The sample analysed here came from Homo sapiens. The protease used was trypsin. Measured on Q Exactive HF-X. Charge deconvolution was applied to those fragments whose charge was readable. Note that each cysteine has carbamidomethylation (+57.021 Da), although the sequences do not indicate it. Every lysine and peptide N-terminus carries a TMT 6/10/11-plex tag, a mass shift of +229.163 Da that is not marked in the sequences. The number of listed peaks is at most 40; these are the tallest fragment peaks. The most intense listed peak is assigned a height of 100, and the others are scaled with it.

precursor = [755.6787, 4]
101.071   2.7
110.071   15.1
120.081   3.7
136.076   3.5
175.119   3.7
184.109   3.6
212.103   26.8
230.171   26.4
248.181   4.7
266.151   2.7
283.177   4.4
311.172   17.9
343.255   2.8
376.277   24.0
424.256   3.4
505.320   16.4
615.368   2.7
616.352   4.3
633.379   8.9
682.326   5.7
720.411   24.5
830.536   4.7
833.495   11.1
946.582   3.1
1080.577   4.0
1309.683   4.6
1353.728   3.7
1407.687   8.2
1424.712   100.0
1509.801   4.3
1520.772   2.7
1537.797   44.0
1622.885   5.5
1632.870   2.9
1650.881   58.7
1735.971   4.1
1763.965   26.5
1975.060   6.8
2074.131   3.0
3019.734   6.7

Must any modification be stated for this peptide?
Negative.

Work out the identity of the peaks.
y1 376.28 | y2 505.32 | y3 633.38 | y4 720.41 | y5 833.50 | y6 946.58 | b7 1080.58 | b9 1309.68 | b10 1424.71 | b11 1537.80 | b12 1650.88 | b13 1763.97 | b15 1975.06 | b16 2074.13 | y3-H2O 615.37 | y3-NH3 616.35 | b10-NH3 1407.69 | b11-NH3 1520.77 | b12-H2O 1632.87 | a11 1509.80 | a12 1622.89 | a13 1735.97 | int. PN-CO 184.11 | int. PN 212.10 | int. PNV 311.17 | int. IPNV 424.26 | immonium Q 101.07 | immonium H 110.07 | cleaved tag 230.17

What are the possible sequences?
RENISHNTQDILIPNVLLSQEK 0.99